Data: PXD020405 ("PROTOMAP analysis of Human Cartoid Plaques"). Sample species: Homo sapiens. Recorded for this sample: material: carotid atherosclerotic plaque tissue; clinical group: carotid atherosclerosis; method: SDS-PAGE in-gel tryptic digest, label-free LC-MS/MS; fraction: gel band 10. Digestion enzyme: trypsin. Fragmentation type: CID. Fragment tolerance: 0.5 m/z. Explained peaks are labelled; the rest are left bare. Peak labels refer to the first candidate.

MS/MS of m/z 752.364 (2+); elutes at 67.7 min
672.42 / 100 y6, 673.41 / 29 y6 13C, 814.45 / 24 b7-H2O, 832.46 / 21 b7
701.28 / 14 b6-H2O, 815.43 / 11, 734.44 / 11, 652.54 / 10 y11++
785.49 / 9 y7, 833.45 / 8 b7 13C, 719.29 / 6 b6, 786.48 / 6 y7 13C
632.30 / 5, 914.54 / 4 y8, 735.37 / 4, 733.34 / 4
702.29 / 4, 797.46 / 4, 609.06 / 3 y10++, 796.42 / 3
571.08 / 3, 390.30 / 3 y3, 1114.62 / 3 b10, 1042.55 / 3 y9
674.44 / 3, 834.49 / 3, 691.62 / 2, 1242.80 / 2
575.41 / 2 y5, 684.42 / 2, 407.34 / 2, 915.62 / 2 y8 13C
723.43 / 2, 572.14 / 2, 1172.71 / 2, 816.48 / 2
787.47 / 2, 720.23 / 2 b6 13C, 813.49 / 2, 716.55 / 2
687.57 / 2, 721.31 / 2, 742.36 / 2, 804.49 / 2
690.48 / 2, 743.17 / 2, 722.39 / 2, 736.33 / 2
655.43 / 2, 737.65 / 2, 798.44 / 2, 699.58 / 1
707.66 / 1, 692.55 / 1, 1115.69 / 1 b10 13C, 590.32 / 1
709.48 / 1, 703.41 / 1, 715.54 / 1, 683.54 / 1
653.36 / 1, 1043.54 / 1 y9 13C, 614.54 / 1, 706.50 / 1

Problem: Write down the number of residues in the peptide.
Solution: Number of residues: 13.

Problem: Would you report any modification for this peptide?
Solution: Yes, record propionamide on C4.

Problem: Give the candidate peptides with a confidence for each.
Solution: SISC[+71.0371]QEIPGQQSR
P(correct): 0.90
Next best: none in contention

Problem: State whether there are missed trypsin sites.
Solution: None present.

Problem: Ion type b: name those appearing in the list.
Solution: b6, b7 and b10.

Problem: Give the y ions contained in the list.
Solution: y3, y5, y6, y7, y8, y9, y10 and y11.

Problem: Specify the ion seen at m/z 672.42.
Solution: That peak, m/z 672.42, is y6: the last 6 residues (PGQQSR), charge 1+.